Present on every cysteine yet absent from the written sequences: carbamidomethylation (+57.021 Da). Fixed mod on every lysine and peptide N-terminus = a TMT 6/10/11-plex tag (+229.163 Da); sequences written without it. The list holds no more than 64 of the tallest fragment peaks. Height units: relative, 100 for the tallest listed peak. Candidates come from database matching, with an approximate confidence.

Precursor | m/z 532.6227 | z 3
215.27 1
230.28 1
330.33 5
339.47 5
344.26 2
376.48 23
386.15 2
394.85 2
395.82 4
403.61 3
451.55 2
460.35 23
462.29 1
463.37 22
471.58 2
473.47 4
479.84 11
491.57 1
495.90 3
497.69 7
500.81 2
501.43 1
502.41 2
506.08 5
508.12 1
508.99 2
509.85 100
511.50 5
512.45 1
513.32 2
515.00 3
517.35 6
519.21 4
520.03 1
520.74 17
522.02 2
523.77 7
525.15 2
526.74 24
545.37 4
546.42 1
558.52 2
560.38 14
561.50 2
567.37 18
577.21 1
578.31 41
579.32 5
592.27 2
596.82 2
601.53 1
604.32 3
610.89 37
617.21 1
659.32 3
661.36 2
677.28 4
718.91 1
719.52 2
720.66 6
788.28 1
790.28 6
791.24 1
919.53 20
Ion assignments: 376.48 y1 +K, 463.37 y2 +S, 578.31 y3 +D, 339.47 y4++ +V, 517.35 b3 +SSL, 604.32 b4 +S, 790.28 b6 +GE, 919.53 b7 +E, 460.35 b7++, 509.85 b8++ +V, 567.37 b9++ +D, 610.89 b10++ +S, 560.38 y3-H2O, 500.81 b8-H2O++, 526.74 prec-H2O+++, 561.50 y3-H2O iso1, 579.32 y3 iso1, 791.24 b6 iso1
Shortlist: {"SSLSGEEVDSK": 0.99}
Modifications: only the fixed ones; Calculated mass: 1594.8456 Da; Mass error: +0.4 ppm; Intensity explained: 71%; Bonds covered: 7 of 10; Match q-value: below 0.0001; Protein: Cysteine--tRNA ligase, cytoplasmic (Cars1, Q9ER72); Protein's organism: Mus musculus; Neutral mass: 1594.846 Da; Residues whose order the peaks leave open: S1-L3, G5-E6

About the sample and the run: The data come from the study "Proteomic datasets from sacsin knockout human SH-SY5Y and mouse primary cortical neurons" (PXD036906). In terms of species, the sample is from Mus musculus. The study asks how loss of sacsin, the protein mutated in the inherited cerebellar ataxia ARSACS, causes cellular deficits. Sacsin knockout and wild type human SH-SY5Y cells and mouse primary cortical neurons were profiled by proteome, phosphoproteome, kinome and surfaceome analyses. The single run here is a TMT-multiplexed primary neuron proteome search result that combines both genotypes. Digestion protease: trypsin. The data were collected using CID fragmentation. Fragment tolerance: 0.5 m/z.